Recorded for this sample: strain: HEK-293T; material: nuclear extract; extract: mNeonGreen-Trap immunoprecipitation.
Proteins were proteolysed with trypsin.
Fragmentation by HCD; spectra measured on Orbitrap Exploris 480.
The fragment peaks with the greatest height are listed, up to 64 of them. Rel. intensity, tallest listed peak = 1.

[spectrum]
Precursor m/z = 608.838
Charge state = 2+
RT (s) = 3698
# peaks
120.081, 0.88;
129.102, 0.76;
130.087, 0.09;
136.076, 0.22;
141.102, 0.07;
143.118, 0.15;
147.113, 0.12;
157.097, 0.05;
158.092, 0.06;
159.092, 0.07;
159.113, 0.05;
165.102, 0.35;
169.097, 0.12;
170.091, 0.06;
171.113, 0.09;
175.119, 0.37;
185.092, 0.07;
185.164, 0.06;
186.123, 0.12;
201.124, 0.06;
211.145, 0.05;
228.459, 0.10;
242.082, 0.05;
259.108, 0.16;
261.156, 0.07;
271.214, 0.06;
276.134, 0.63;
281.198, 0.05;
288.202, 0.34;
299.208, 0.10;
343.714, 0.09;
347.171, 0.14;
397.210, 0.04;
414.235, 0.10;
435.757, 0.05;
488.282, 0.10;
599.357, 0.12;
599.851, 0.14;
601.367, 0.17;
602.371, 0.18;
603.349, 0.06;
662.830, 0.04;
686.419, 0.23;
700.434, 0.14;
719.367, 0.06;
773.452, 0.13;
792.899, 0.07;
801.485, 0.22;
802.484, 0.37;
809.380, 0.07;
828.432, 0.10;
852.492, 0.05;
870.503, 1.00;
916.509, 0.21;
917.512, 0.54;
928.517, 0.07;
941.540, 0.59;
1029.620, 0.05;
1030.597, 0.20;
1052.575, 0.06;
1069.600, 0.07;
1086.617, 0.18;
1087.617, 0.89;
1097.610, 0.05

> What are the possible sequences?
FQAPSPSTLLR, probability 0.99

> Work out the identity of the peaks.
m/z 120.081: F immonium
m/z 141.102: internal AP-CO
m/z 157.097: internal PS-CO
m/z 158.092: y1-NH3
m/z 169.097: internal AP
m/z 175.119: y1
m/z 185.092: internal PS
m/z 259.108: b2-NH3
m/z 276.134: b2
m/z 288.202: y2
m/z 343.714: y6^2
m/z 347.171: b3
m/z 435.757: y8^2
m/z 686.419: y6
m/z 773.452: y7
m/z 852.492: y8-H2O
m/z 870.503: y8
m/z 941.540: y9
m/z 1052.575: y10-NH3
m/z 1069.600: y10

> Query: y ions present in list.
y1, y2, y6, y7, y8, y9 and y10.

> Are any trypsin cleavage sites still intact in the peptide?
None were missed.

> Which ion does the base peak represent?
The identity of the m/z 870.503 peak is y8: the last 8 residues (PSPSTLLR), charge 1+.

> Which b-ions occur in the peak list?
b2 and b3.